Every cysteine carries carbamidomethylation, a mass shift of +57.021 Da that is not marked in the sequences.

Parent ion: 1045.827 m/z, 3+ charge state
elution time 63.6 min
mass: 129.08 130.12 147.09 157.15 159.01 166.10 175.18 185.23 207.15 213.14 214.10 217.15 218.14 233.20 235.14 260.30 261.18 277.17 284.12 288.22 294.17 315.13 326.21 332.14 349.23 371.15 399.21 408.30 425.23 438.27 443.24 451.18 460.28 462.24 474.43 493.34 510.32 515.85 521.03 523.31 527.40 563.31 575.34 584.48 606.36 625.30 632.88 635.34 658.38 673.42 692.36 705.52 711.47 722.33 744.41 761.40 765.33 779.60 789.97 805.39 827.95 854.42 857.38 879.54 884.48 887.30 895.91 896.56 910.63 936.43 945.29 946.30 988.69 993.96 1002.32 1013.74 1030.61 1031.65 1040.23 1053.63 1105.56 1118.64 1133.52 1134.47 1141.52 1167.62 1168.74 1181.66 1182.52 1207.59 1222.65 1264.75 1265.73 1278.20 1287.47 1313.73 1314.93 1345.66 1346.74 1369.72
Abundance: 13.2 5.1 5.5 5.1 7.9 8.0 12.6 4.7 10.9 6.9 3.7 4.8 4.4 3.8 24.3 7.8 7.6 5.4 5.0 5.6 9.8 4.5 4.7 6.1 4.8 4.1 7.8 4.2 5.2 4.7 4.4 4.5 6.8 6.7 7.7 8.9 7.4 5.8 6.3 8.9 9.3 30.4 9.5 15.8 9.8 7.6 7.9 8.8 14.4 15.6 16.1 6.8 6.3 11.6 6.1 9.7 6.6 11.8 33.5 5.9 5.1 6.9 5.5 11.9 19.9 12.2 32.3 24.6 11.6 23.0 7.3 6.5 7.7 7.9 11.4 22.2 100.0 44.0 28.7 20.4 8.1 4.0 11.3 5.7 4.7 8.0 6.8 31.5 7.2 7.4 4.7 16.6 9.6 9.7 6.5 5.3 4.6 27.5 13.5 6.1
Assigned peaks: y(1) 175.18, y(4) 493.34, y(5) 606.36, y(6) 705.52, y(9) 1030.61, y(9)++ 515.85, y(10) 1167.62, y(10)++ 584.48, y(11) 1264.75, y(11)++ 632.88, y(14)++ 789.97, y(16)++ 895.91, y(18)++ 1002.32, y(22)++ 1222.65, b(2) 294.17, b(5) 563.31, b(6) 692.36, b(10) 1133.52, b(12) 1345.66, b(12)++ 673.42, b(14)++ 779.60, b(16)++ 879.54, b(17)++ 936.43, b(19)++ 1053.63, y(1)-H2O 157.15, y(23)-H2O++ 1278.20, b(2)-NH3 277.17, a(7) 761.40, a(10) 1105.56, precursor-H2O+++ 1040.23, y(9) iso1 1031.65, b(10) iso1 1134.47, y(10) iso1 1168.74, b(12) iso1 1346.74
Call: HRGPDEPGTWPDPDAENPHPEVVLGFNR (0.99)
Elemental formula: C138H199N41O44
Matched intensity: 52%
Backbone bonds with an ion: 14 of 27
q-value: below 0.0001

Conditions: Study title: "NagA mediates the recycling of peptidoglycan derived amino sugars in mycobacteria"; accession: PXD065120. The sample originates from Mycolicibacterium smegmatis. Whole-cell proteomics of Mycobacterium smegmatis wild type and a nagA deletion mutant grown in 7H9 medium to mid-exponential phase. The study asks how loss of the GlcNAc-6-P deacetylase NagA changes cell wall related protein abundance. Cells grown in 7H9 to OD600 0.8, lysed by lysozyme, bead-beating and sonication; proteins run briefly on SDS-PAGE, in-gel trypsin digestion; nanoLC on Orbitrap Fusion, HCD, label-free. Experimental condition: material: whole cells; medium: Middlebrook 7H9; time: mid-exponential phase (OD600 0.8); genotype: wild type. Digested with trypsin. Acquired on Orbitrap Fusion. Low-resolution MS/MS; allow 0.5 m/z on fragment masses.